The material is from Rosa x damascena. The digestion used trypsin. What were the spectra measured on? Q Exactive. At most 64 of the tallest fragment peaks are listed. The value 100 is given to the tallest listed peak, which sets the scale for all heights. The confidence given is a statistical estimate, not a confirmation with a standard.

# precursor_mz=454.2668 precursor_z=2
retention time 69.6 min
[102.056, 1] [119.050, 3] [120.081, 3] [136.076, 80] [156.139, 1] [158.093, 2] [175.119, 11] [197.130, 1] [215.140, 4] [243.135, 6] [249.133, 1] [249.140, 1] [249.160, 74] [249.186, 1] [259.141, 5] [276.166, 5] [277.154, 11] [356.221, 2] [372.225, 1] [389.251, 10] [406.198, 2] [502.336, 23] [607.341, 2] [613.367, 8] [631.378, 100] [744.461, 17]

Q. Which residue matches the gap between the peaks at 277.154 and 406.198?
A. The gap comes to 129.044. The residue that fits is glutamate (E), residue mass 129.043.

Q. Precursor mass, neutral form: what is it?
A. Neutral mass = 2 × (m/z − 1.00728) = 906.519 Da.

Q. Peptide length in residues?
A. A total of 7 residues.

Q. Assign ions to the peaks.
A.
175.119  y1 +R
276.166  y2 +T
389.251  y3 +L
502.336  y4 +L
631.378  y5 +E
744.461  y6 +I
277.154  b2 +YI
406.198  b3 +E
158.093  y1-NH3
372.225  y3-NH3
613.367  y5-H2O
259.141  b2-H2O
249.160  a2
197.130  internal-LT-H2O
215.140  internal-LT
243.135  internal-IE
356.221  internal-IEL
102.056  imm E
136.076  imm Y

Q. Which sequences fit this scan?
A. YIELLTR
ID confidence: 0.99

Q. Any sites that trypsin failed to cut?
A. Zero.